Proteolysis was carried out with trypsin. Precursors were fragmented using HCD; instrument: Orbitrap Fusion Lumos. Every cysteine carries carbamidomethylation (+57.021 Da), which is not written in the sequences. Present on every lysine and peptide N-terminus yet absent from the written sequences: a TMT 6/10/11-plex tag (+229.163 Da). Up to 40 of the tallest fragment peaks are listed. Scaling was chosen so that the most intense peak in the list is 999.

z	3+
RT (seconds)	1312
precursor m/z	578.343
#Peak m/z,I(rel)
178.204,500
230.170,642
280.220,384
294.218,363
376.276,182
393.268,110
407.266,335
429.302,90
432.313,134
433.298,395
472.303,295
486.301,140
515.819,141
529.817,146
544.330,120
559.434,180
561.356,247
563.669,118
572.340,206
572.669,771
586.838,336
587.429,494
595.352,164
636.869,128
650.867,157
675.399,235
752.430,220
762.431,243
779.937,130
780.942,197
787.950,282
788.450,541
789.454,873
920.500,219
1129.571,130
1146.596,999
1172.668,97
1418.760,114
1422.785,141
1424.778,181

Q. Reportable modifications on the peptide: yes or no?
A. Negative.

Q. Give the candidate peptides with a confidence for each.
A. KPEGTSNQGK
Confidence: firm, 99%

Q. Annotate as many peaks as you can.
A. [(230.17, "whole tag"), (294.22, "b1++"), (376.28, "y1"), (407.27, "b3++"), (433.30, "y2"), (486.30, "b5++"), (529.82, "b6++"), (544.33, "y3-NH3"), (559.43, "a1"), (561.36, "y3"), (572.34, "p-H2O+++"), (572.67, "p-NH3+++"), (586.84, "b7++"), (587.43, "b1"), (650.87, "b8++"), (675.40, "y4"), (762.43, "y5"), (920.50, "y7"), (1129.57, "y9-NH3"), (1146.60, "y9"), (1172.67, "b7")]